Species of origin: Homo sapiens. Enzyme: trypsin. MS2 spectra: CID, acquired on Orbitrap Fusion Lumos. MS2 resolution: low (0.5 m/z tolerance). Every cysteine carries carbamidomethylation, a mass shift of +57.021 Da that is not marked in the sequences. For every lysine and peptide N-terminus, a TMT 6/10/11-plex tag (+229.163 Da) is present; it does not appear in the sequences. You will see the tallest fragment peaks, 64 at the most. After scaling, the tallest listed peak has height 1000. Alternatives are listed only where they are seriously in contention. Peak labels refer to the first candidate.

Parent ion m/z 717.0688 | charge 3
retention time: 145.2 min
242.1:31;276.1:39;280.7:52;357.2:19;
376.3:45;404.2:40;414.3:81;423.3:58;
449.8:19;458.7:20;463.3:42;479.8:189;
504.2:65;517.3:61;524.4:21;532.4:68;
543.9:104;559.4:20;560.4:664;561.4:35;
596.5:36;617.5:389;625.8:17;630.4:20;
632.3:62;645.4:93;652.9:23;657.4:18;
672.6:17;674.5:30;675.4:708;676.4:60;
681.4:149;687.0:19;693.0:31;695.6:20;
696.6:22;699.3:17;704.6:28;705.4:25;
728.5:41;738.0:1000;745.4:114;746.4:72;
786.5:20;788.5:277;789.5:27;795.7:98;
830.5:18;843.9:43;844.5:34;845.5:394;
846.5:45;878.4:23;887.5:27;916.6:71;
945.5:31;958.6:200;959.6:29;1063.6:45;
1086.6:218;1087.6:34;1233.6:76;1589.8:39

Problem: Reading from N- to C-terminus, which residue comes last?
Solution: K = lysine.

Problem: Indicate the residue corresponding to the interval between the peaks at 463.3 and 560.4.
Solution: Between the peaks lies a gap of 97.1, matching proline (P), for which the residue mass is 97.1.

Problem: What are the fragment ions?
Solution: 376.3 y_1 +K, 463.3 y_2 +S, 560.4 y_3 +P, 280.7 y_3(2+), 675.4 y_4 +D, 788.5 y_5 +I, 916.6 y_6 +Q, 1063.6 y_7 +F, 532.4 y_7(2+), 596.5 y_8(2+) +Q, 652.9 y_9(2+) +L, 645.4 b_4, 845.5 b_6 +TV, 958.6 b_7 +L, 479.8 b_7(2+), 1086.6 b_8 +Q, 543.9 b_8(2+), 1233.6 b_9 +F, 617.5 b_9(2+), 681.4 b_10(2+) +Q, 738.0 b_11(2+) +I, 1589.8 b_12 +D, 795.7 b_12(2+), 843.9 b_13(2+) +P, 887.5 b_14(2+) +S, 414.3 b_2-17, 561.4 y_3 13C, 676.4 y_4 13C, 789.5 y_5 13C, 846.5 b_6 13C, 959.6 b_7 13C, 1087.6 b_8 13C

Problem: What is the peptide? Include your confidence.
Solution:
1. NSDVTVLQFQIDPSK 99%